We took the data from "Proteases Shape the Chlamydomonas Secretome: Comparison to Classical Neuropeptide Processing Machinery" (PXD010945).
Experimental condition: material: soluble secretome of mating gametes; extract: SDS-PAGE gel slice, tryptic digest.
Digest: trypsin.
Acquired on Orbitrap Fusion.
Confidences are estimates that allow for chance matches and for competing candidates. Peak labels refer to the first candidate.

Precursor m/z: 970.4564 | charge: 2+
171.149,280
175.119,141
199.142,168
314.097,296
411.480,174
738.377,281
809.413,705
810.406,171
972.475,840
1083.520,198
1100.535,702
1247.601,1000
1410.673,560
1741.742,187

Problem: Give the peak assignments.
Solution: y1 (175.119) | y6 (738.377) | y7 (809.413) | y8 (972.475) | y9 (1100.535) | y10 (1247.601) | y11 (1410.673) | b2 (199.142) | y9-NH3 (1083.520) | a2 (171.149)

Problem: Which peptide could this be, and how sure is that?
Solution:
1) VVDDTYFQYAYSDVVR - 0.99

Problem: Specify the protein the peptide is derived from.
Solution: Subtilase-like serine protease (VLE, A9ZNH0), residues 328 to 343.